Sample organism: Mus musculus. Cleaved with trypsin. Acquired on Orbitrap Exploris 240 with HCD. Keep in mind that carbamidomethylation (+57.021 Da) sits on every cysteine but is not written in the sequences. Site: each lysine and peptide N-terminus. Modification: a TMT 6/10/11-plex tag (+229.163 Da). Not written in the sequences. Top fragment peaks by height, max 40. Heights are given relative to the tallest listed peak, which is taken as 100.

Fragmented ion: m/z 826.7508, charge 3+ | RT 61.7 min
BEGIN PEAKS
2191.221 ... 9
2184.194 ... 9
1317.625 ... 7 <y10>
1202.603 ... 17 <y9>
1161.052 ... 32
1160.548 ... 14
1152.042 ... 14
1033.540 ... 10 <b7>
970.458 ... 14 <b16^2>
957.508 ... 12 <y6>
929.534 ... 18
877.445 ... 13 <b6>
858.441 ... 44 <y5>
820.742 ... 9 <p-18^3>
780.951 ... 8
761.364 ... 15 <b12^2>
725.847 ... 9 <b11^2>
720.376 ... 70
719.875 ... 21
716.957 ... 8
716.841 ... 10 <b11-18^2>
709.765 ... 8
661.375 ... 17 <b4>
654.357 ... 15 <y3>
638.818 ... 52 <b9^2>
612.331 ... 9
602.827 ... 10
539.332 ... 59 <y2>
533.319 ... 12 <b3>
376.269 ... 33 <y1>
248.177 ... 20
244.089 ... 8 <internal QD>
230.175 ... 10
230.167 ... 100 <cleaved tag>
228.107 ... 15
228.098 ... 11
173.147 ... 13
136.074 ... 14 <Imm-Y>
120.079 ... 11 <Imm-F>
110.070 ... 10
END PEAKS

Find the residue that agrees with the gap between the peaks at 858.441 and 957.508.
The distance between the peaks is 99.067, which fits the residue mass of valine (V), 99.068.

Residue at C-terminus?
Lysine, K.

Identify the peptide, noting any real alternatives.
{"FGVQSERQDSSAVGFDYK": 0.99}

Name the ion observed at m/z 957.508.
m/z 957.508 is labelled y6, which refers to the last 6 residues (VGFDYK), charge 1+.

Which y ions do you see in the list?
y1, y2, y3, y5, y6, y9 and y10.